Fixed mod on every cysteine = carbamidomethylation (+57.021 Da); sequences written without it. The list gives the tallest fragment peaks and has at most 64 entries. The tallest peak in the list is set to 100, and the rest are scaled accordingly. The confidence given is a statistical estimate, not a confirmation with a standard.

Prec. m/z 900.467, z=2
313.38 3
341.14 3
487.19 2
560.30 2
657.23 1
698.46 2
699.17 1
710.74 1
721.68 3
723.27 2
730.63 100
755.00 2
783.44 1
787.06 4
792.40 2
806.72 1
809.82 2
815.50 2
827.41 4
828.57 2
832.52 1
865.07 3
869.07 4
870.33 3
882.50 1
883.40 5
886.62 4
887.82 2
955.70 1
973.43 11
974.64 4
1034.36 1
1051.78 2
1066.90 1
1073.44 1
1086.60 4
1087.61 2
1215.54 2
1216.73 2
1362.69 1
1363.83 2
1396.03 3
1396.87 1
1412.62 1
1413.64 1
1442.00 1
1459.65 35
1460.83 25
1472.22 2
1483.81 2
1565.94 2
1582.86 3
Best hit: AVGLPM(ox)ELSYYTAAVAK - confident
Formula: C82H130N18O25S
Monoisotopic mass: 1798.9175 Da
Matched intensity: 74%
Bond coverage: 10 of 16
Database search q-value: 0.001
Fragment assignments:
b4+ 341.14
y6+ 560.30
y13++ 730.63
y14++ 787.06
y15++ 815.50
b8+ 827.41
b8+ 13C 828.57
y16++ 865.07
y9+ 973.43
y10+ 1086.60
y10+ 13C 1087.61
y11+ 1215.54
b13+ 1412.62
y13+ 1459.65
y13+ 13C 1460.83
b15+ 1582.86

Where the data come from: Species sampled: Oncorhynchus mykiss. Conditions of this sample: material: egg; extract: 1% SDS lysate, in-gel trypsin digest. Proteins were proteolysed with trypsin. Precursors were fragmented using CID; instrument: LTQ Orbitrap Elite. Expect fragment mass errors of up to 0.5 m/z.